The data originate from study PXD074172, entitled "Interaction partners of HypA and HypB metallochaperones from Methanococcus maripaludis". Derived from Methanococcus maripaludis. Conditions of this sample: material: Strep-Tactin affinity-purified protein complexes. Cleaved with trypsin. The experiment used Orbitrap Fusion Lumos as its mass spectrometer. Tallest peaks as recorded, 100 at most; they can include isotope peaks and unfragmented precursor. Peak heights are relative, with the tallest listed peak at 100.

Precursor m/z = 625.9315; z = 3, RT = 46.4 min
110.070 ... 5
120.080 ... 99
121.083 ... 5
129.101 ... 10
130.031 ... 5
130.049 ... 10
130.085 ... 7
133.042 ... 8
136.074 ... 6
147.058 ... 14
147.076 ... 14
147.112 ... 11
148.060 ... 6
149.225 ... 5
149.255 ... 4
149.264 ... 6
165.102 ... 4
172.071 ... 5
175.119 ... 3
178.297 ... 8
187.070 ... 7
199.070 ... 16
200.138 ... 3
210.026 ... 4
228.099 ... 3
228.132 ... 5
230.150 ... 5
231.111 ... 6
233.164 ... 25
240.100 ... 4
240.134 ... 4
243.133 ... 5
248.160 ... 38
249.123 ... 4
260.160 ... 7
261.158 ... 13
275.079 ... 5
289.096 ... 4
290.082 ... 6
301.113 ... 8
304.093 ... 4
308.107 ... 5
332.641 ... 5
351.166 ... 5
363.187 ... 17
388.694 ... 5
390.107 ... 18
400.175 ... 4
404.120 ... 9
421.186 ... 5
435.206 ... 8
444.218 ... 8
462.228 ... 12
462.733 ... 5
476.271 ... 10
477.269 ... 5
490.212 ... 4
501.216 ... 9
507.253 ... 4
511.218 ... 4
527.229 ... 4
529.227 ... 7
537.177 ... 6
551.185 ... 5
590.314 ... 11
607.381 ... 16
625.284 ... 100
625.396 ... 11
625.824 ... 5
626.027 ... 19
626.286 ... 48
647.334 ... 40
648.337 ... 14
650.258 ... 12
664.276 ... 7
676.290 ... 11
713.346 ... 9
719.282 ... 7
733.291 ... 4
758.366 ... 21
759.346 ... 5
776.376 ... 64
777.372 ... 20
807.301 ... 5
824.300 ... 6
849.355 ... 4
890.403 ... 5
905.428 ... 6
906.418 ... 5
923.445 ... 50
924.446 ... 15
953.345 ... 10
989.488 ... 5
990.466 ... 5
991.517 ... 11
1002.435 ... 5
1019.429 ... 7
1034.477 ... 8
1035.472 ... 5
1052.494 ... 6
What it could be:
- IFC(+71.04)NDC(+57.02)EFEGNLDTK: 90%
Precursor mass error: -4.7 ppm; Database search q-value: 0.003; Protein's organism: Methanococcus maripaludis
Peak assignments: y1 at 147.112, y2 at 248.160, y3 at 363.187, y4 at 476.271, y5 at 590.314, y6 at 647.334, y7 at 776.376, y7++ at 388.694, y8 at 923.445, y8++ at 462.228, y9 at 1052.494, b2 at 261.158, b3 at 435.206, b5 at 664.276, b6 at 824.300, b7 at 953.345, y1-H2O at 129.101, y1-NH3 at 130.085, y2-H2O at 230.150, y7-H2O at 758.366, y7-NH3 at 759.346, y8-H2O at 905.428, y8-NH3 at 906.418, y9-H2O at 1034.477, a2 at 233.164, internal GN at 172.071, internal EG at 187.070, internal NL-CO at 200.138, internal NL at 228.132, internal C(+71.04)N at 289.096, internal C(+57.02)E at 290.082, internal EGN at 301.113, internal NDC(+57.02) at 390.107, internal C(+71.04)ND at 404.120, Imm-F at 120.080, Imm-C(cam) at 133.042, Imm-F isotope at 121.083, y8++ isotope at 462.733, y6 isotope at 648.337, y8 isotope at 924.446, y9-H2O isotope at 1035.472